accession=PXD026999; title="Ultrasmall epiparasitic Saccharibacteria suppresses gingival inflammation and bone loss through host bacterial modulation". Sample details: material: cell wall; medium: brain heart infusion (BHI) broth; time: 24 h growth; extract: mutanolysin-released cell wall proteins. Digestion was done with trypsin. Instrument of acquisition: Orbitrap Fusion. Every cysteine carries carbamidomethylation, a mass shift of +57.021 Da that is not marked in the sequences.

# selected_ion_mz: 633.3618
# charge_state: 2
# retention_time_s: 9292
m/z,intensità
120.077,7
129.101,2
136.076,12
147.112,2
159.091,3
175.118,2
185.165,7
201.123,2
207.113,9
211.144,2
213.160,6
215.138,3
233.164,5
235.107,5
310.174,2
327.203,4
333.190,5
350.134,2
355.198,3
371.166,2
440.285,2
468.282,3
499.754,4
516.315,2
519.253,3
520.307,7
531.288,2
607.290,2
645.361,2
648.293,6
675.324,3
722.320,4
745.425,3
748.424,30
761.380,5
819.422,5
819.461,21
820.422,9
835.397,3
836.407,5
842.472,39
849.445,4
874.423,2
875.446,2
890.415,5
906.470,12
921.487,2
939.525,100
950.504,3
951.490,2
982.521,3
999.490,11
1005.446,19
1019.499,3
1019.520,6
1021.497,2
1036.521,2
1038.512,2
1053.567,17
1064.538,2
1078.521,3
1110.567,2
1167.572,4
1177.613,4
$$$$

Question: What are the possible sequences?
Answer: VLNPPLTLNER
Reliability: high
Lower-ranked matches: nothing close

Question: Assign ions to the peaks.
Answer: y1 175.118 | a2 185.165 | PL internal 211.144 | b2 213.160 | LT internal 215.138 | b3-NH3 310.174 | b3 327.203 | y4 531.288 | y6 745.425 | y7 842.472 | y8 939.525 | y9 1053.567